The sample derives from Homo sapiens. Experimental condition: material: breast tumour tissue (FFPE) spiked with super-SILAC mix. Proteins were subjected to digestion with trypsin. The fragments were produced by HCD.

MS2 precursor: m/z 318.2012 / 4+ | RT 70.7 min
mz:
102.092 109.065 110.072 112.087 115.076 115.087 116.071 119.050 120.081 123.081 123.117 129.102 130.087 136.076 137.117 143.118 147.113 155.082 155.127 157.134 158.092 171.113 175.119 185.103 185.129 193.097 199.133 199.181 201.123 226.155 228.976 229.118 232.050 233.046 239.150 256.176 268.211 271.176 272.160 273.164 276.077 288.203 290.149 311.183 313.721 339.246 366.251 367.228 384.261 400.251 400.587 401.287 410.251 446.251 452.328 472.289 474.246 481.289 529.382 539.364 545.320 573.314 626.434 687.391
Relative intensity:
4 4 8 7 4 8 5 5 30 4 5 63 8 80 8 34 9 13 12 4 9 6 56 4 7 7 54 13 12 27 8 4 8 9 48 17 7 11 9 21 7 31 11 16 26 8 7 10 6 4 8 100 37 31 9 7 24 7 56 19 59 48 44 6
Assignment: AVRPGYPKLIR
Probability: 99%
Molecular formula: C59H100N18O13
Source protein: Vitronectin (VTN, P04004)
Protein positions: 187-197
Species: Homo sapiens
Measured neutral mass: 1268.776 Da
Order not shown by the fragments: P4-G5
Peak labels: 401.287 [y3], 136.076 [Imm-Y], 529.382 [y4], 175.119 [y1], 626.434 [y5], 410.251 [int(VRPG)], 143.118 [a2], 288.203 [y2], 313.721 [y5^2], 474.246 [int(RPGY)], 311.183 [int(RPG)], 271.176 [y2-NH3], 367.228 [y9^3], 158.092 [y1-NH3], 472.289 [y8^2], 481.289 [b5], 112.087 [Imm-R-NH3], 171.113 [b2], 384.261 [y3-NH3], 400.251 [y10^3]